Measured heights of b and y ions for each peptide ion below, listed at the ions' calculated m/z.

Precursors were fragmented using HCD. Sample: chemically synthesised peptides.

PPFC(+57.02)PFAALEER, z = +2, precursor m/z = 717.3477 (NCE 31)
175.119(24) y1,
195.113(5) b2,
304.162(21) y2,
466.745(6) y8²⁺,
502.212(20) b4,
546.288(5) y4,
546.761(16) y9²⁺,
617.325(5) y5,
668.821(43) y11²⁺,
688.362(6) y6,
835.431(6) y7,
888.407(5) b8,
932.484(100) y8,
1092.514(31) y9,
1130.534(12) b10,
1239.583(22) y10,
1336.635(19) y11

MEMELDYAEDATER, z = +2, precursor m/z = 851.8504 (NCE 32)
175.119(26) y1,
261.090(100) b2,
304.162(3) y2,
392.131(21) b3,
405.209(10) y3,
476.246(40) y4,
521.173(13) b4,
591.273(18) y5,
720.316(23) y6,
791.353(46) y7,
954.416(56) y8,
1069.443(79) y9,
1182.527(49) y10,
1311.570(25) y11,
1442.610(14) y12

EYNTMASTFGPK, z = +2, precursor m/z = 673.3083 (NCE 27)
244.166(6) y2,
293.113(12) b2,
301.187(13) y3,
407.156(6) b3,
448.255(7) y4,
508.204(6) b4,
549.303(9) y5,
636.335(41) y6,
639.244(2) b5,
707.372(100) y7,
838.413(64) y8,
939.460(41) y9,
1053.503(44) y10

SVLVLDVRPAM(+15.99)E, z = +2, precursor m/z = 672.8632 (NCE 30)
148.060(2) y1,
187.108(60) b2,
295.096(6) y2,
300.192(100) b3,
399.260(26) b4,
463.186(17) y4,
473.737(3) y8²⁺,
512.344(3) b5,
619.287(16) y5,
627.371(2) b6,
718.355(43) y6,
833.382(49) y7,
946.466(74) y8,
1045.535(28) y9,
1158.619(12) y10